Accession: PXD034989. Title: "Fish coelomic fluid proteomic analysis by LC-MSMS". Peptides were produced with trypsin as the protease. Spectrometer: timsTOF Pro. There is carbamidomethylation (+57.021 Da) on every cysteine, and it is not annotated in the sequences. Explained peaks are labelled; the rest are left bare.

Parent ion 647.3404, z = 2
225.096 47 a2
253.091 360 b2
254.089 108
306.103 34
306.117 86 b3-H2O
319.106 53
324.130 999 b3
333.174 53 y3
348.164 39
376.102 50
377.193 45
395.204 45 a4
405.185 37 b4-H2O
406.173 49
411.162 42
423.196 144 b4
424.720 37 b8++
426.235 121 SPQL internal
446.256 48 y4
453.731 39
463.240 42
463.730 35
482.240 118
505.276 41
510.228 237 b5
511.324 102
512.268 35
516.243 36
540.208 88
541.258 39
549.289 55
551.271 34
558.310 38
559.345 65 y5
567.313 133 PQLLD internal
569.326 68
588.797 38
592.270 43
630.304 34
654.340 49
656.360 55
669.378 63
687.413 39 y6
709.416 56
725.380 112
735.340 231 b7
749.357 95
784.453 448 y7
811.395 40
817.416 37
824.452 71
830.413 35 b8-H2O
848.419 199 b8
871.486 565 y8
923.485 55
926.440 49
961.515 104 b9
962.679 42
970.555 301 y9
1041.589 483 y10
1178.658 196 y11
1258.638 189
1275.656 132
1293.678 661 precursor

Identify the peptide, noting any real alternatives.
DHAVSPQLLDAK (confidence 0.99)